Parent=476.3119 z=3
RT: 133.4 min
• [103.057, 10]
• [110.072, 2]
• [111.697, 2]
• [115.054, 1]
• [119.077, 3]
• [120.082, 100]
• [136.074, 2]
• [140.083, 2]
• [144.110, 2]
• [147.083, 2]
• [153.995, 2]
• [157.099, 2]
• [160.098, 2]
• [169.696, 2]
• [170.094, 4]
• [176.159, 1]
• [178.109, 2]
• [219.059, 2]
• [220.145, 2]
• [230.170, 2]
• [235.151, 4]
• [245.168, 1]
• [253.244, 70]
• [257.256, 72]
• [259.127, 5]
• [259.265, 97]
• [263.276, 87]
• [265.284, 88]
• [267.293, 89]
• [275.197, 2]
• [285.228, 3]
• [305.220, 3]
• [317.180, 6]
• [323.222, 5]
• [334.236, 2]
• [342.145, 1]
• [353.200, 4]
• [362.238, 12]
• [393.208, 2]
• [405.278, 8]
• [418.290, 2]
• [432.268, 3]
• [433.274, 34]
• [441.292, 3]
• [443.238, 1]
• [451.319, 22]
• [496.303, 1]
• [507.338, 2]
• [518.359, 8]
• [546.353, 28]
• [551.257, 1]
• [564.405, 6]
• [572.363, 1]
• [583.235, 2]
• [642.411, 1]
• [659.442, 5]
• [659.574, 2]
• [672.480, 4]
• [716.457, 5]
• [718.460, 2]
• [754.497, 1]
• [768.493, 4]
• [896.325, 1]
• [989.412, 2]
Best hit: (tmtpro)-GAIIGFLK(tmtpro)
Match probability: 99%
Modified residues: a TMTpro tag on the N-terminus and a TMTpro tag on K8 | Chemical formula: C56[13C]14H117N11[15N]4O15 | Calculated monoisotopic mass: 1425.9205 Da | Precursor error: -4.6 ppm | Matched intensity: 28% | Bond coverage: 7 of 7 | From protein: Alpha-tubulin N-acetyltransferase 1 (Atat1, A0A9J7H757)
Peak labels: 120.082 -> imm(F), 334.236 -> a1, 362.238 -> b1, 405.278 -> a2, 433.274 -> b2, 441.292 -> y5(2+), 451.319 -> y1, 518.359 -> a3, 546.353 -> b3, 564.405 -> y2, 659.442 -> b4, 716.457 -> b5, 768.493 -> y4

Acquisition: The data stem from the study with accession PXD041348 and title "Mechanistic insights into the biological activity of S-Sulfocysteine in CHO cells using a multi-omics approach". Biological source: Cricetulus griseus. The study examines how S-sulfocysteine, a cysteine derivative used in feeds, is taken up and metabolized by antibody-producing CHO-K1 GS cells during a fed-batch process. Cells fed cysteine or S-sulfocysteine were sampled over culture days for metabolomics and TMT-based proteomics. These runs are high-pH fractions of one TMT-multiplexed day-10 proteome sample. Experimental condition: run type: fraction series; strain: CHO-K1 GS; material: cells; extract: tryptic peptides, high pH reversed-phase fraction; fraction: fraction 4. enzyme=trypsin. Acquisition was done on timsTOF Pro.